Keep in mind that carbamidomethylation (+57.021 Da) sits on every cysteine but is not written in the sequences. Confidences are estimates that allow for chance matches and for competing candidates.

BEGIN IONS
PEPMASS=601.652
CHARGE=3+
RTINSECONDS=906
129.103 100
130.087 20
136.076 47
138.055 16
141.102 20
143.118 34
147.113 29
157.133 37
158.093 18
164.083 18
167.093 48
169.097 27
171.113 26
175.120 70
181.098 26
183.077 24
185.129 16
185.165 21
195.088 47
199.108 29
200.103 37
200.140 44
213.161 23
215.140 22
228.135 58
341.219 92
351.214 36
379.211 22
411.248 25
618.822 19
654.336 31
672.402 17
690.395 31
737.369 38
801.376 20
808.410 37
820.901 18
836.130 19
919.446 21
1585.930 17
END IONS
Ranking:
1. AIGHPTILQAM[Oxidation]NEHVR | highly likely, 90%
Elemental formula: C77H127N25O23S | Theoretical neutral mass: 1801.9257 Da | Explained intensity: 29% | Backbone bonds with an ion: 7 of 15 | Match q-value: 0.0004 | From protein: Uncharacterized protein (NITMOv2_1741, A0A0K2GB14) | Position in protein: 81-96 | Taxon: Nitrospira moscoviensis | Neutral mass: 1801.934 Da
Peak annotations: 175.120 is y(1) | 737.369 is y(6)-CH4SO | 808.410 is y(7)-CH4SO | 157.133 is a(2) | 351.214 is a(4) | 690.395 is b(7) | 654.336 is y(5) | 411.248 is y(3) | 379.211 is b(4) | 801.376 is y(6) | 158.093 is y(1)-NH3 | 185.129 is b(2)

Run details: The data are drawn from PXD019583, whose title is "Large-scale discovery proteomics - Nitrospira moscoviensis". Organism: Nitrospira moscoviensis. Proteins were subjected to digestion with trypsin. MS/MS acquired on Q Exactive.